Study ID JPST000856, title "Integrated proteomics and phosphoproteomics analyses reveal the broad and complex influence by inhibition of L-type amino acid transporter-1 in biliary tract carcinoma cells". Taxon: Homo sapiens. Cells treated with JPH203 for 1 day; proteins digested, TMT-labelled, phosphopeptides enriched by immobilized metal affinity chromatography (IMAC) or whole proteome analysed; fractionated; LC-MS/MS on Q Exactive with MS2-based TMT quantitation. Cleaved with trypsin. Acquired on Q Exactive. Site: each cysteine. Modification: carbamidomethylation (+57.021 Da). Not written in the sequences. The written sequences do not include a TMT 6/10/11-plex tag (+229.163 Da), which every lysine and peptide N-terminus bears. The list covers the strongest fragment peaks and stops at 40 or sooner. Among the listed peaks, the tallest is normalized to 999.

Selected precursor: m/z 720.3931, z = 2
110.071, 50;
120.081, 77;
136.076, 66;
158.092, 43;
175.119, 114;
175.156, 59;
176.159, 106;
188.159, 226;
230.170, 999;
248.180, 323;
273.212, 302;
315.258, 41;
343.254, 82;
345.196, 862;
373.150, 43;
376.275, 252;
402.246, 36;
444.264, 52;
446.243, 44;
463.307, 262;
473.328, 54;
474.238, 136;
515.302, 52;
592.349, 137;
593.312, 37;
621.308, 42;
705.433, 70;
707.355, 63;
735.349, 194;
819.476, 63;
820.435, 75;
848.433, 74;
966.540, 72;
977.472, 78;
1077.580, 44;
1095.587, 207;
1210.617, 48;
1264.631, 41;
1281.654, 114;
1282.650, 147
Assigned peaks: 120.081 is imm. F | 230.170 is whole tag | 345.196 is b1 | 376.275 is y1 | 446.243 is a2 | 463.307 is y2 | 474.238 is b2 | 592.349 is y3 | 593.312 is a3 | 621.308 is b3 | 705.433 is y4 | 707.355 is a4 | 735.349 is b4 | 819.476 is y5 | 820.435 is a5 | 848.433 is b5 | 966.540 is y6 | 977.472 is b6 | 1077.580 is y7-H2O | 1095.587 is y7
Candidates:
1. N[Deamidated]EFNLESK (0.99)
Theoretical neutral mass: 1438.7710 Da
Bonds covered: 7 of 7
Precursor neutral mass: 1438.772 Da